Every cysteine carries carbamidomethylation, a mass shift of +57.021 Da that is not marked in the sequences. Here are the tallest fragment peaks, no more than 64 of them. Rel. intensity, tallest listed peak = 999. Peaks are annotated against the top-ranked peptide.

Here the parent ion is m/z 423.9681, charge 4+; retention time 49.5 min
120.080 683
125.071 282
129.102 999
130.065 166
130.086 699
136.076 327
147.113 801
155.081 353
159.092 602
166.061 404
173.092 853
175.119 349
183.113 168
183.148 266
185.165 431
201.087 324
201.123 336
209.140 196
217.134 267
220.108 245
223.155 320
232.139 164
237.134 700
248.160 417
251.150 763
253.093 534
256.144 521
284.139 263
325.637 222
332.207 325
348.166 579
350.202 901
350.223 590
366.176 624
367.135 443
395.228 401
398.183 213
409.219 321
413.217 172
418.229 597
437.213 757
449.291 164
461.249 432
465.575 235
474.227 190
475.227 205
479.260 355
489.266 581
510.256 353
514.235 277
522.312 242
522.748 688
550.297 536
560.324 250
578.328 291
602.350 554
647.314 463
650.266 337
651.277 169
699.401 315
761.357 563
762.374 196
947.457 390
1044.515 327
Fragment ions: 129.10 y(1)-H2O | 173.09 a(2) | 147.11 y(1) | 437.21 b(4) | 130.09 y(1)-NH3 | 522.75 y(8)^2 | 120.08 Imm-F | 366.18 int. EVH | 159.09 Imm-W | 348.17 int. EVH-H2O | 761.36 y(6) | 550.30 b(5) | 647.31 y(5) | 367.14 int. NHD | 248.16 y(2) | 395.23 y(3) | 479.26 int. EVHL | 510.26 y(4) | 650.27 int. PWNHD | 201.09 b(2) | 409.22 a(4) | 514.24 y(8)-NH3^2 | 398.18 int. PWN
Peptide call: AEVHLVPWNHDFTK
P(correct): 99%
PTMs: none; Calculated mass: 1691.8420 Da; Precursor error: +0.8 ppm; Share of listed intensity explained: 46%; Bonds covered: 10 of 13; Protein: Carbamoyl-phosphate synthase [ammonia], mitochondrial (CPS1, P31327); Protein positions: 240-253; Species: Homo sapiens; Observed mass: 1691.843 Da; Residues the ladder does not order: A1-E2, V3-H4, P7-W8

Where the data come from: The analysed material came from Homo sapiens. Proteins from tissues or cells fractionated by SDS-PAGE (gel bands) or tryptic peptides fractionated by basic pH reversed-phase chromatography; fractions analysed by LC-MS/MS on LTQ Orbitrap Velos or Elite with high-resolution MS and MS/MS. Sample details: clinical group: histologically normal; time: fetal; material: gut; extract: basic reversed-phase peptide fractionation; method: basic reversed-phase fractionation, LTQ Orbitrap Elite; fraction: 17. The fragments were produced by HCD.